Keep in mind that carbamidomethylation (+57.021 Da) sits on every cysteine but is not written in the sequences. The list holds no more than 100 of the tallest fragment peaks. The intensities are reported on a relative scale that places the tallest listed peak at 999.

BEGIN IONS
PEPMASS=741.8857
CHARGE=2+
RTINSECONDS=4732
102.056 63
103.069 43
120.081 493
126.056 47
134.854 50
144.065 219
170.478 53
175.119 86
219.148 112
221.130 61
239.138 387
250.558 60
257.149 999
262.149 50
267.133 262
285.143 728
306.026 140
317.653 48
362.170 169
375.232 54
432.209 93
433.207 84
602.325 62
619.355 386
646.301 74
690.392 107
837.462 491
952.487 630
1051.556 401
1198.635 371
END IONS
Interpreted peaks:
y1 +R	175.119
y2 +S	262.149
y3 +L	375.232
y5 +PF	619.355
y6 +A	690.392
y7 +F	837.462
y8 +D	952.487
y9 +V	1051.556
y10 +F	1198.635
b2 +[+42.0106]-EI	285.143
b3 +F	432.209
b5 +VD	646.301
y5-NH3	602.325
b2-H2O	267.133
a1	144.065
a2	257.149
internal FVD	362.170
internal VDFA	433.207
immonium E	102.056
immonium F	120.081
Top hit: [+42.0106]-EIFVDFAPFLSR (confidence 0.85); else another sequence or form (confidence 0.15)
Modified residues: acetylation on the N-terminus
Formula: C72H103N15O19
Theoretical neutral mass: 1481.7555 Da
Explained intensity: 85%
Bond coverage: 9 of 11
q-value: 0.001
Observed mass: 1481.757 Da
Order not shown by the fragments: E1-I2, P8-F9

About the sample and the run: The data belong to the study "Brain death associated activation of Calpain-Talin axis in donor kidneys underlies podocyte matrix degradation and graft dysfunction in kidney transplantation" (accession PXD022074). The sample was obtained from Homo sapiens. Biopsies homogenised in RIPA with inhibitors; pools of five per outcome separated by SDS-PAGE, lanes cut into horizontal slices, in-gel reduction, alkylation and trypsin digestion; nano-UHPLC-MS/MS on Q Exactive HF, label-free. Sample details: run type: fraction series; material: kidney cortex biopsy, pooled; fraction: gel slice 03. The sample was digested using trypsin. Source instrument: Q Exactive HF.